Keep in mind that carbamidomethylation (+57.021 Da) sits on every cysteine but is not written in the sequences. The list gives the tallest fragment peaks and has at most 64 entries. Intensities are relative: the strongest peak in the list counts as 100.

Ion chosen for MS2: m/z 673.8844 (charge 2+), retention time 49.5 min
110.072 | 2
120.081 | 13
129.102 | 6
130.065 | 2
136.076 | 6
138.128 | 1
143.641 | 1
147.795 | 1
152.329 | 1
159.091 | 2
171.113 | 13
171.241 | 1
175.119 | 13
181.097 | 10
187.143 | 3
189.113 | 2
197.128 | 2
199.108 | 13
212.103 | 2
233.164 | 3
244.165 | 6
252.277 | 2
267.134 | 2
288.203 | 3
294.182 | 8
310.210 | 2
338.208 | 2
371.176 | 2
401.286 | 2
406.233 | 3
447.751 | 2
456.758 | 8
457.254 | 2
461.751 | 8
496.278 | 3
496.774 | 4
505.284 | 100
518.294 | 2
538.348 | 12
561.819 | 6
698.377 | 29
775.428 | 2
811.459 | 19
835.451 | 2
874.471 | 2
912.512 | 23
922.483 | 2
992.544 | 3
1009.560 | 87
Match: (pyro)-QIIPTLCHLLR (confidence 99%)
Molecular formula: C61H103N17O15S
Monoisotopic mass: 1345.7540 Da
Precursor error: +0.2 ppm
Source protein: Gasdermin-E (GSDME, O60443)
Residues: 411-421
Organism: Homo sapiens
Order not shown by the fragments: Q1-I2
Explained peaks:
- imm H, 110.072
- int PT-CO, 171.113
- y1, 175.119
- int PT-H2O, 181.097
- a2, 197.128
- int PT, 199.108
- y2, 288.203
- a3, 310.210
- b3, 338.208
- y3, 401.286
- y6++, 406.233
- y7-H2O++, 447.751
- y7++, 456.758
- y8-H2O++, 496.278
- y8-NH3++, 496.774
- y8++, 505.284
- b5-H2O, 518.294
- y4, 538.348
- y9++, 561.819
- y5, 698.377
- y6, 811.459
- y7, 912.512
- y8-NH3, 992.544
- y8, 1009.560

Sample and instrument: The sample derives from Homo sapiens. Sample conditions: run type: fraction series; strain: MHCC97H; material: cells; health: hepatocellular carcinoma; method: Q Exactive, data-dependent LC-MS/MS; fraction: fraction 20. Fragmentation = HCD.